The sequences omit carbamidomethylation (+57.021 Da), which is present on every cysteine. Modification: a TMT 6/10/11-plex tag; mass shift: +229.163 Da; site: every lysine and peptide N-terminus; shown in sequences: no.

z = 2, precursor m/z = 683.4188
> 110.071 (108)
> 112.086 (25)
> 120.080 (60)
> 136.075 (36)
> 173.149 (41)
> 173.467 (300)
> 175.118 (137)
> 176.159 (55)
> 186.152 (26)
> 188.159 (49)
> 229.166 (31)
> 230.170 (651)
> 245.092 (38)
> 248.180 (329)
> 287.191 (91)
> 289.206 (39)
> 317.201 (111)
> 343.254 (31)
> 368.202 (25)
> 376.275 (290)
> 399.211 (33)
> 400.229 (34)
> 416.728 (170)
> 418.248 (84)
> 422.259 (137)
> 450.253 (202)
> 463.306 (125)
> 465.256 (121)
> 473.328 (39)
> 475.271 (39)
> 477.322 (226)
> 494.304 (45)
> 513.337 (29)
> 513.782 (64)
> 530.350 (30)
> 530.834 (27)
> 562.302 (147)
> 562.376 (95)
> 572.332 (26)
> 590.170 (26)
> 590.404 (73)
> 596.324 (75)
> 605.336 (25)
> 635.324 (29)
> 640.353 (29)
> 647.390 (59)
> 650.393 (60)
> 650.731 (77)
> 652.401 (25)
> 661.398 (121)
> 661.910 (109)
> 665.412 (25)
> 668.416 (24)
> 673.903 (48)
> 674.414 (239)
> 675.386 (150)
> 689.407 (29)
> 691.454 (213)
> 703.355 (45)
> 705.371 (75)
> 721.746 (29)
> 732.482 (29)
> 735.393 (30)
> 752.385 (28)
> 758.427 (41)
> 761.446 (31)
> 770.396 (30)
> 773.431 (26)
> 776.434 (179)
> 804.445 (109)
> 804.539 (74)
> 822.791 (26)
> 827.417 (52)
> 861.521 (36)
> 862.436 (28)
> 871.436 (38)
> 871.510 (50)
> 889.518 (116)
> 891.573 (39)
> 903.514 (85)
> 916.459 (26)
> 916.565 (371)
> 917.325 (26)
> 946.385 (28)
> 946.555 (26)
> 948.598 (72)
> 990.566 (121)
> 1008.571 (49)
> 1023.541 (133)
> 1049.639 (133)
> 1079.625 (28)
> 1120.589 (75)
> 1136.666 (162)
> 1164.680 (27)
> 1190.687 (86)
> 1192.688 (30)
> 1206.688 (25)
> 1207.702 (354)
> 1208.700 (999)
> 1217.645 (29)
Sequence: GYPRTVSK
P(correct): 0.90
Modified residues: only the fixed ones
Calculated monoisotopic mass: 1364.8182 Da
Error: +3.6 ppm
Explained intensity: 27%
Bonds covered: 5 of 7
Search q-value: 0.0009
Taxon: Chaetomium thermophilum
Order not fixed by the main ion series: P3-T5
Peak assignments:
immonium R-NH3	112.09
immonium Y	136.08
intact tag	230.17
b1	287.19
y1	376.28
a2	422.26
b2	450.25
y2	463.31
y3	562.38
parent-H2O^2+	674.41
b5	804.45
b6	903.51
y6	916.57
b7	990.57
y7	1079.63

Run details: The sample was sourced from Thermochaetoides thermophila. Cleaved with trypsin. Run on Q Exactive Plus, fragmented with HCD.